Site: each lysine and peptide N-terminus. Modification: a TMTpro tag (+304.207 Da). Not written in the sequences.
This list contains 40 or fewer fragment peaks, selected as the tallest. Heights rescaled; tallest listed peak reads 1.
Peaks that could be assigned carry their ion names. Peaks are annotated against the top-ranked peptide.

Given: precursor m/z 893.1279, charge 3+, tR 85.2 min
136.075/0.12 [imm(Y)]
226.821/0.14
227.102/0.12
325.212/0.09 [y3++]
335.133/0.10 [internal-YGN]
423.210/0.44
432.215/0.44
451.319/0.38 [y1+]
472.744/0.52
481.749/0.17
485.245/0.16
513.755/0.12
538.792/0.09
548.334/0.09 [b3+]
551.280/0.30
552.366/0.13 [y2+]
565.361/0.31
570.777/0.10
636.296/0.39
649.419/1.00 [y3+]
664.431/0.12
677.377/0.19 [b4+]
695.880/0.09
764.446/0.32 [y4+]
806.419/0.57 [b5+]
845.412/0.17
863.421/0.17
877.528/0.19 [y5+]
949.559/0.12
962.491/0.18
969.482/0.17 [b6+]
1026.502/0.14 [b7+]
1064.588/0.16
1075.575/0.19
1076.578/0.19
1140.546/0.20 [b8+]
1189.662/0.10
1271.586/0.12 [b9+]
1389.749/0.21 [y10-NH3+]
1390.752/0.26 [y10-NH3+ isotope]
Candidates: {"AATEEYGNMIDMGILDPTK": "99%"}
Modified residues: only the fixed ones; Molecular formula: C104[13C]14H191N23[15N]4O38S2; Matched intensity: 47%; Backbone bonds with an ion: 12 of 18; Measured neutral mass: 2676.362 Da; Peptide ends: one end was not made by the enzyme; Residues whose order the peaks leave open: A1-T3, I10-I14

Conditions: Proteolytic enzyme: trypsin. The measurements were made on Orbitrap Fusion Lumos.